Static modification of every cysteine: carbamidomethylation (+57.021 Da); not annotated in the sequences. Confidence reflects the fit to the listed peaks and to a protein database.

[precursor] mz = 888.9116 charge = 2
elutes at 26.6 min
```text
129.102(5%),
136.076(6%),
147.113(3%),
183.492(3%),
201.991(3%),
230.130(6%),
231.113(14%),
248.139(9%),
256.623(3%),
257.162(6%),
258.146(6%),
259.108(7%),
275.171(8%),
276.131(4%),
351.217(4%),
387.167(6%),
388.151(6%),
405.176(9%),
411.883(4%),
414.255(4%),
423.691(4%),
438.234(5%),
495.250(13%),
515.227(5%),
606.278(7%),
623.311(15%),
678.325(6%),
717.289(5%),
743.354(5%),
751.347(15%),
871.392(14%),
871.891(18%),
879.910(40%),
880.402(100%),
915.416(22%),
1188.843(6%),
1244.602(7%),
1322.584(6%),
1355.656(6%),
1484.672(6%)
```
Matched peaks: 147.11 -> y1, 275.17 -> y2, 438.23 -> y3, 495.25 -> y4, 623.31 -> y5, 915.42 -> y7, 1244.60 -> y10, 751.35 -> y12++, 276.13 -> b2, 405.18 -> b3, 129.10 -> y1-H2O, 257.16 -> y2-H2O, 258.15 -> y2-NH3, 606.28 -> y5-NH3, 678.33 -> y11-NH3++, 259.11 -> b2-NH3, 387.17 -> b3-H2O, 388.15 -> b3-NH3, 515.23 -> b4-H2O, 717.29 -> b6-NH3, 1322.58 -> b11-NH3, 248.14 -> a2, 879.91 -> precursor-H2O++, 880.40 -> precursor-NH3++, 136.08 -> immonium Y
Proposed peptide: QFEQNSKYEQGYQK (firm)
PTMs: none; Precursor error: -1.6 ppm; Share of listed intensity explained: 76%; Backbone bonds with an ion: 9 of 13; From protein: Probable E3 ubiquitin-protein ligase HERC6 (HERC6, Q8IVU3); Neutral mass: 1775.809 Da

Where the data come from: The analysed material came from Homo sapiens. The protease used was trypsin. Ions fragmented via HCD.